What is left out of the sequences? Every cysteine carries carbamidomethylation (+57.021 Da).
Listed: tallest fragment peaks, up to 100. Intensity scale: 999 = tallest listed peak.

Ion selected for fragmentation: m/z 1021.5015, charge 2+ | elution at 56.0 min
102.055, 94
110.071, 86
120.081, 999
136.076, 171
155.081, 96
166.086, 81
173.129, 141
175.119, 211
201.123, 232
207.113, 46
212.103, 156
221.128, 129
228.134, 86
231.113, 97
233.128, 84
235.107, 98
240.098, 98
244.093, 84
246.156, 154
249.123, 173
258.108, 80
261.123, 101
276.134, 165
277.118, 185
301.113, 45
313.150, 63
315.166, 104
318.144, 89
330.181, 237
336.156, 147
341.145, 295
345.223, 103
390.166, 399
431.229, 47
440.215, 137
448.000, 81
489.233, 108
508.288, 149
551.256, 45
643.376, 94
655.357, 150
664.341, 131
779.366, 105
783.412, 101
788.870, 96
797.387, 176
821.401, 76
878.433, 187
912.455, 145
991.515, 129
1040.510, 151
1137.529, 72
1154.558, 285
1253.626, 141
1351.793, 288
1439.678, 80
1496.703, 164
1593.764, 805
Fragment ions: {"102.055": "imm(E)", "120.081": "imm(F)", "136.076": "imm(Y)", "155.081": "int(PG)", "173.129": "a(2)", "175.119": "y(1)", "201.123": "b(2)", "207.113": "int(SF-CO)", "212.103": "int(PGG)", "221.128": "int(FT-CO)", "231.113": "int(FT-H2O)", "235.107": "int(SF)", "240.098": "int(QE-H2O)", "244.093": "int(GGE)", "246.156": "y(2)", "249.123": "int(FT)", "258.108": "int(QE)", "276.134": "int(QF)", "313.150": "int(TPGG)", "318.144": "int(SFT-H2O)", "330.181": "b(3)-H2O", "336.156": "int(SFT)", "341.145": "int(PGGE)", "345.223": "y(3)", "431.229": "b(4)-H2O", "440.215": "int(PGGEV)", "508.288": "y(4)", "655.357": "y(5)", "783.412": "y(6)", "788.870": "y(14)-NH3++", "797.387": "y(14)++", "912.455": "y(7)", "1040.510": "y(8)", "1137.529": "y(9)-NH3", "1154.558": "y(9)", "1253.626": "y(10)", "1439.678": "y(12)", "1496.703": "y(13)", "1593.764": "y(14)"}
Suggested sequence: LSFTPGGEVNQEQFYVAR
ID confidence: 0.99
Mods: none
Mass error: -1.0 ppm
Backbone bonds with an ion: 14 of 17
Source protein: Branched-chain amino-acid ABC transport system periplasmic binding protein (SEA0029, Q935X0)
Residues: 367-384
Species: Synechococcus elongatus
Precursor neutral mass: 2040.988 Da

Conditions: Origin (species): Synechococcus elongatus PCC 7942 = FACHB-805. Experimental condition: strain: PCC 7942; material: isolated thylakoid membranes; genotype: wild type; medium: BG11; treatment: growth light (40 µmol photons m-2 s-1); time: 14 days. Proteolytic enzyme: trypsin. Instrument | Q Exactive.